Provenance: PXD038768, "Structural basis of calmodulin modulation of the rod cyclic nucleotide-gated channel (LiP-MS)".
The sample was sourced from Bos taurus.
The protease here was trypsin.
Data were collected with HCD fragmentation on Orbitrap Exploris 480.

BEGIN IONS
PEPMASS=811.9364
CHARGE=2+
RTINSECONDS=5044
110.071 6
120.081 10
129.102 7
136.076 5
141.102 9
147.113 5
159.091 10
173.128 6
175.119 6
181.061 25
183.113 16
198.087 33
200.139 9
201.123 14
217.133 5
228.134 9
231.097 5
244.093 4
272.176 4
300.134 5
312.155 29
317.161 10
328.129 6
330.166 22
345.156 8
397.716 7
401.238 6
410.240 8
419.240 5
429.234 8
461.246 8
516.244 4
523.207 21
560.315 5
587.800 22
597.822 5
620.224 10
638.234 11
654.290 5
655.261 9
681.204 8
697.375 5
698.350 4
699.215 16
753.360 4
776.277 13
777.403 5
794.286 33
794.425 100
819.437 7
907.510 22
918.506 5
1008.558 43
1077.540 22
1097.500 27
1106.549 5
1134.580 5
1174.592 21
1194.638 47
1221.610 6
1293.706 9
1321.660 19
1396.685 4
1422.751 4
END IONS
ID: VTEVWTLPHVTGQR
Estimated confidence: 99%
Modified residues: none
Elemental formula: C73H115N21O21
Error: +0.4 ppm
Explained intensity: 47%
Bond coverage: 10 of 13
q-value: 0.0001
Protein: Retinol-binding protein 3 (RBP3, P12661)
Location: 818-831
Organism: Bos taurus
Neutral mass: 1621.858 Da
Order not fixed by the main ion series: V1-T2, T11-Q13
Peak identities: 175.119 [y1]; 461.246 [y4]; 560.315 [y5]; 697.375 [y6]; 794.425 [y7]; 397.716 [y7²⁺]; 907.510 [y8]; 1008.558 [y9]; 1194.638 [y10]; 597.822 [y10²⁺]; 1293.706 [y11]; 1422.751 [y12]; 201.123 [b2]; 330.166 [b3]; 429.234 [b4]; 777.403 [y7-NH3]; 183.113 [b2-H2O]; 312.155 [b3-H2O]; 698.350 [b6-H2O]; 173.128 [a2]; 401.238 [a4]; 231.097 [TE internal]; 516.244 [TEVW internal]; 110.071 [H immonium]; 159.091 [W immonium]